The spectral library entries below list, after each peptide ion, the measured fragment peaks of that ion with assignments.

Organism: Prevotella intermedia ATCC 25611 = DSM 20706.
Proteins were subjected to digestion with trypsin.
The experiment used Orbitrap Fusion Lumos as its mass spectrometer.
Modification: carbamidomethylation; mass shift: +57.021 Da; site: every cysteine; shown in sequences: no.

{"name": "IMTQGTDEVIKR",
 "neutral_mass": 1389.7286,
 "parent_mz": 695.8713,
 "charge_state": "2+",
 "x": [96.22,96.99,98.85,101.07,102.49,108.00,123.03,124.77,129.05,133.01,147.11,162.63,169.13,169.43,175.12,178.25,183.15,211.14,214.06,217.14,223.80,230.11,245.13,282.18,289.54,294.18,303.21,402.21,437.20,450.88,495.26,514.28,514.78,523.29,523.79,547.29,564.80,567.32,573.81,587.03,630.32,639.33,644.41,686.87,710.33,759.44,860.48,899.49,917.51,1028.54,1045.56,1146.61,1181.58,1231.12,1267.79,1277.65],
 "abundance": [55,51,49,81,55,54,68,63,84,66,113,86,214,86,163,471,238,96,89,667,75,265,319,91,95,99,133,119,139,89,115,184,196,111,118,124,273,116,340,114,120,221,190,129,98,182,274,127,1000,138,246,806,234,110,117,153],
 "ann": ["","","","imm Q","","","","","","","","","","","y1","","","","","a2","","internal-TQ","b2","","","","y2","","","","","y9-H2O++","y9-NH3++","y9++","y9++ 13C","","y10-H2O++","","y10++","","y11-H2O++","y11++","y5","precursor-H2O++","","y6","y7","y8-H2O","y8","y9-NH3","y9","y10","","","","y11"]}
Reliability: 0.99

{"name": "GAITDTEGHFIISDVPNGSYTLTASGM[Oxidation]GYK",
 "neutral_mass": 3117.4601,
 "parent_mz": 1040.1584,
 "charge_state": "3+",
 "x": [136.08,212.10,215.14,242.15,269.12,316.15,321.12,338.15,343.20,356.16,367.20,491.22,501.21,557.78,571.25,585.23,594.29,602.26,620.27,658.29,665.32,729.32,749.86,766.37,772.85,773.35,781.86,830.37,854.40,864.39,879.46,882.40,901.40,913.45,943.46,980.50,1000.47,1001.47,1011.45,1014.49,1029.46,1044.50,1114.55,1142.55,1207.56,1216.55,1230.60,1255.63,1287.62,1288.63,1289.62,1294.59,1351.62,1402.67,1439.67,1457.69,1465.67,1481.70,1498.71,1499.72,1528.76,1529.76,1556.76,1562.71],
 "abundance": [130,354,117,196,215,171,107,251,106,190,152,105,142,132,214,96,274,166,100,448,196,461,107,349,130,196,465,753,154,121,258,253,230,104,284,308,108,278,94,203,610,408,98,934,198,202,107,456,147,155,98,131,304,144,158,1000,211,96,351,379,116,146,954,541],
 "ann": ["imm Y","internal-PN","internal-IT","b3","internal-PNG","internal-ISD","","","b4","y7-H2O++","y3","","","","y5","","y6-CH4SO","","internal-PNGSYT","y6","y7-CH4SO","y7","y15-CH4SO++","y8-CH4SO","y15-H2O++","y15-NH3++","y15++","y8","a9","b9-H2O","y9-CH4SO","b9","","","y9","y10-CH4SO","","a10","b10-H2O","","b10","y10","a11","b11","y11","","y12-CH4SO","b12","y13-CH4SO","y13-CH4SO 13C","","y12","y13","","b14-H2O","b14","y14","","y15-CH4SO","y15-CH4SO 13C","a15","a15 13C","b15","y15"]}
Reliability: 0.99

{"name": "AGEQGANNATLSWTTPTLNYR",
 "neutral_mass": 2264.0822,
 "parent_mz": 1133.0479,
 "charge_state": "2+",
 "x": [129.07,175.12,187.07,240.10,257.12,258.11,275.13,297.12,315.13,338.18,354.14,368.16,371.17,386.17,411.16,425.18,428.19,443.19,451.16,452.22,468.18,495.18,496.21,514.23,539.22,565.31,593.23,611.24,628.27,666.36,707.27,708.26,725.29,742.31,746.38,763.41,768.33,778.31,779.30,796.32,813.35,820.43,864.46,879.36,896.39,897.37,965.50,992.44,1009.47,1151.58,1220.60,1238.62,1351.70,1408.72,1409.72,1434.73,1452.75,1523.78,1620.81,1637.83,1734.85,1751.87,1822.90,1879.93],
 "abundance": [41,100,59,60,36,109,52,57,61,76,36,84,40,73,34,43,41,58,34,179,35,40,36,70,81,74,35,56,55,46,36,44,142,50,90,1000,35,34,43,128,76,64,393,63,50,58,531,47,43,444,42,836,399,36,37,37,469,260,37,165,50,170,45,85],
 "ann": ["b2","y1","internal-GE","b3-H2O","internal-QGA","b3","","internal-GEQ-H2O","internal-GEQ","y2","","b4-H2O","internal-QGAN","b4","","b5-H2O","","b5","","y3","","","b6-H2O","b6","","y4","","b7-NH3","b7","y5","","","b8-NH3","b8","y6-NH3","y6","","","","b9-NH3","b9","","y7","","b10-H2O","b10-NH3","y8","","b11-H2O","y9","y10-H2O","y10","y11","","","y12-H2O","y12","y13","y14-NH3","y14","y15-NH3","y15","y16","y17"]}
Reliability: 0.99

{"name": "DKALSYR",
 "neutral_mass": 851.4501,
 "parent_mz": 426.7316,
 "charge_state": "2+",
 "x": [73.72,73.89,79.07,84.08,86.10,110.07,118.34,129.10,133.06,136.08,139.09,144.08,155.12,158.09,162.74,175.12,178.24,184.11,189.89,198.12,199.11,209.09,210.12,210.84,223.11,223.20,226.12,227.10,228.13,237.14,244.13,272.16,279.15,280.13,297.15,298.14,315.17,321.15,338.18,360.71,369.22,374.21,408.19,417.73,418.22,527.69,538.30,591.32,592.31,609.33,619.32,692.36],
 "abundance": [14,14,13,123,25,27,19,719,15,37,23,30,27,19,16,119,45,56,14,19,32,187,17,14,24,15,248,47,57,17,108,25,19,28,61,24,94,61,33,22,85,35,54,30,32,14,478,21,26,1000,20,20],
 "ann": ["","","","imm K-NH3","imm L/I","","","","","imm Y","","","","y1-NH3","","y1","","","","","","","","","","","b2-H2O","b2-NH3","","","b2","internal-ALS","","","b3-H2O","b3-NH3","b3","y2-NH3","y2","y6-NH3++","y6++","","y3-NH3","precursor-H2O++","","","y4","y5-H2O","y5-NH3","y5","",""]}
Reliability: 0.99

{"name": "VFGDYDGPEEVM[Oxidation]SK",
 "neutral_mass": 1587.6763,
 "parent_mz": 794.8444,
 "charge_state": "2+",
 "x": [96.50,97.80,101.10,102.15,103.10,114.42,120.08,120.08,121.63,122.38,132.33,132.97,136.08,138.23,147.11,149.19,163.25,197.72,208.58,209.26,219.15,234.14,247.14,251.10,252.70,279.10,289.02,304.16,307.65,320.12,336.12,357.51,372.96,381.18,419.19,480.25,487.18,609.29,653.14,828.41,835.38,877.03,892.41,912.39,943.44,1007.43,1066.45,1075.49,1101.49,1170.49,1278.54,1320.67,1342.54,1425.62],
 "abundance": [83,79,69,92,72,90,640,75,86,105,85,95,182,114,107,115,101,109,130,106,1000,213,321,138,102,132,145,158,154,402,145,125,143,323,157,221,141,188,142,351,230,136,732,139,261,383,144,153,130,236,312,169,616,147],
 "ann": ["","","","","","","imm F","","","","","","imm Y","","y1","","","","","","a2","y2","b2","internal-DY-CO","","internal-DY","","b3","","internal-FGD","internal-GDY","","","y3","b4","y4","","y5","","y8-CH4SO","y7","","y8","","y9-CH4SO","y9","","","","y10","y12-CH4SO","","y12","y13-CH4SO"]}
Reliability: 0.99